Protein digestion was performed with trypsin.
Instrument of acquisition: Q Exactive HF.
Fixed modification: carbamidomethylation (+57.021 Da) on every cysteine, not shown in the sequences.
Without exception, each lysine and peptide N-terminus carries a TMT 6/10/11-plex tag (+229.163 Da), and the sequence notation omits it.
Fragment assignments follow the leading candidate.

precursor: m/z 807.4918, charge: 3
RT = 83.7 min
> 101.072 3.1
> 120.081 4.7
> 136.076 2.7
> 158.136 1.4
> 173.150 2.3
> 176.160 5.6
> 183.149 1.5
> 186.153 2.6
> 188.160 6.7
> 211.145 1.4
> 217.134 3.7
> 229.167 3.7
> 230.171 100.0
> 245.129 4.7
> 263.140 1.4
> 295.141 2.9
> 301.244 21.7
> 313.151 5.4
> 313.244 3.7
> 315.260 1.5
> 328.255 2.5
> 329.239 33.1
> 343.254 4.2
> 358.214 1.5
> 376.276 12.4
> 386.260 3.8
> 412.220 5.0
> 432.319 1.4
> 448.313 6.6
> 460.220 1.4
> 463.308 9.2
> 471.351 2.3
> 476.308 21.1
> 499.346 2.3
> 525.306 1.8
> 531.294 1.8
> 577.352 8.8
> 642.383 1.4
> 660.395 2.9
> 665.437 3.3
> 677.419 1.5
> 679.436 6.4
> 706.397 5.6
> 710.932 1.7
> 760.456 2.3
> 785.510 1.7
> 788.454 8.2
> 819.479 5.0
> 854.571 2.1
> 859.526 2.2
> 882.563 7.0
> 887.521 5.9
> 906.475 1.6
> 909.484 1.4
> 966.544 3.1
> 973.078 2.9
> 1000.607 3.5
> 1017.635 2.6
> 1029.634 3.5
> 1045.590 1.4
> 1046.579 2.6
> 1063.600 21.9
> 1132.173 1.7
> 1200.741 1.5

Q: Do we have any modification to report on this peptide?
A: No modifications to list.

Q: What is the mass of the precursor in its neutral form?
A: 2419.454 Da; that is (m/z − 1.00728) times 3.

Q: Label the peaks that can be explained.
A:
m/z 101.072: immonium Q
m/z 120.081: immonium F
m/z 217.134: int. FP-28
m/z 230.171: tag ion
m/z 245.129: int. FP
m/z 295.141: int. PSQ-18
m/z 301.244: a1
m/z 313.151: int. PSQ
m/z 329.239: b1
m/z 358.214: int. PFL
m/z 376.276: y1
m/z 412.220: int. PSQV
m/z 448.313: a2
m/z 460.220: int. FPSQ
m/z 463.308: y2
m/z 471.351: int. LK
m/z 476.308: b2
m/z 525.306: int. PSQVL
m/z 577.352: y3
m/z 642.383: b4-18
m/z 660.395: b4
m/z 679.436: b8^2
m/z 706.397: y4
m/z 710.932: y8^2
m/z 760.456: a5
m/z 788.454: b5
m/z 819.479: y5
m/z 859.526: a6
m/z 882.563: int. PSQVLK
m/z 887.521: b6
m/z 966.544: y6
m/z 973.078: y13^2
m/z 1000.607: b7
m/z 1045.590: y7-18
m/z 1046.579: y7-17
m/z 1063.600: y7

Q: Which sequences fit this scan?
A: VFPSQVLKPFLENSK (prob. 99%)

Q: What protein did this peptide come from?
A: Large ribosomal subunit protein uL10m (Mrpl10, Q3TBW2), residues 125 to 139.

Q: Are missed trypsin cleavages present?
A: None.

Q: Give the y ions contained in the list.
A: y1, y2, y3, y4, y5, y6, y7, y8 and y13.

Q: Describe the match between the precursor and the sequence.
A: The calculated m/z comes out at 807.4889, for an error of +3.6 ppm.